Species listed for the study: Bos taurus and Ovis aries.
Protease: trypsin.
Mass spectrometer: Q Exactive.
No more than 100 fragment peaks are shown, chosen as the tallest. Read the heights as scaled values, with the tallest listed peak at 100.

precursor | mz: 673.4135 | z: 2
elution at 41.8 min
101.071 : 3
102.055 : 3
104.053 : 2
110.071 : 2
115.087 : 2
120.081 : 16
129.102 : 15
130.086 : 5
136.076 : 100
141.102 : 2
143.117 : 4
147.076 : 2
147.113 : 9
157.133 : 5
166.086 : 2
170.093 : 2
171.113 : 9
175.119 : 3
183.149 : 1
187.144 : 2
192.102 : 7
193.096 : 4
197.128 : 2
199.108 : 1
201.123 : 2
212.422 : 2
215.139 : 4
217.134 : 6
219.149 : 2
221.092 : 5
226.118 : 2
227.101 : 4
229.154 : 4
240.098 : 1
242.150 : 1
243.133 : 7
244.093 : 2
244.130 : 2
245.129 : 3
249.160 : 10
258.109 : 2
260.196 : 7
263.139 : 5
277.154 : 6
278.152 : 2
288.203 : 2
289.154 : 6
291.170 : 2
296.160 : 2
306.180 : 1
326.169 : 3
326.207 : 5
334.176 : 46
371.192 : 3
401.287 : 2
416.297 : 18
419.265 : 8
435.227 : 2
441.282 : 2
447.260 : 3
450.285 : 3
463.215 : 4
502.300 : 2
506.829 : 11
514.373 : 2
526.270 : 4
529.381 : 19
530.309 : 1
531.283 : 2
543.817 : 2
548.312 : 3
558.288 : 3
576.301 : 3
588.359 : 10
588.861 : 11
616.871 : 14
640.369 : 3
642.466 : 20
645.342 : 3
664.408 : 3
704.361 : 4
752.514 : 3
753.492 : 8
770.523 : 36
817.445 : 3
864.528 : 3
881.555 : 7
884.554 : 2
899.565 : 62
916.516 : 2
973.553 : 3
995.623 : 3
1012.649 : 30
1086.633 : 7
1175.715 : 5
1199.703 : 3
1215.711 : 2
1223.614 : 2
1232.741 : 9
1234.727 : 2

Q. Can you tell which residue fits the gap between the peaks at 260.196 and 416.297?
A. The match is arginine (R): gap 156.101, residue mass 156.101.

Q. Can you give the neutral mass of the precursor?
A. M = (m/z − 1.00728) × 2 = 1344.812 Da.

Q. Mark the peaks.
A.
  101.071 imm(Q)
  102.055 imm(E)
  129.102 y1-H2O
  130.086 y1-NH3
  136.076 imm(Y)
  143.117 a2
  147.113 y1
  171.113 b2
  193.096 internal-GY-CO
  215.139 internal-LE-CO
  221.092 internal-GY
  240.098 internal-EQ-H2O
  242.150 internal-QL
  243.133 internal-LE
  249.160 internal-YL-CO
  258.109 internal-EQ
  260.196 y2
  277.154 internal-YL
  306.180 a3
  334.176 b3
  371.192 internal-LEQ
  416.297 y3
  419.265 a4
  441.282 y7-H2O^2+
  447.260 b4
  450.285 y7^2+
  463.215 internal-GYLE
  506.829 y8^2+
  529.381 y4
  543.817 b9^2+
  558.288 b5-H2O
  576.301 b5
  588.359 y9^2+
  588.861 y9^2+ 13C
  616.871 y10^2+
  642.466 y5
  664.408 precursor-H2O^2+
  704.361 b6
  753.492 y6-NH3
  770.523 y6
  817.445 b7
  881.555 y7-H2O
  899.565 y7
  995.623 y8-NH3
  1012.649 y8
  1086.633 b9
  1175.715 y9
  1199.703 b10
  1215.711 y10-NH3
  1232.741 y10

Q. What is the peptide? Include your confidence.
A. LGYLEQLLRLK [0.99]

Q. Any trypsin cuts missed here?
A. The peptide has 1, after R9.

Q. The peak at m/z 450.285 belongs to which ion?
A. It is y7^2+ at m/z 450.285: the last 7 residues (EQLLRLK), charge 2+.

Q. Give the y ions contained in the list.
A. y1, y2, y3, y4, y5, y6, y7, y8, y9 and y10.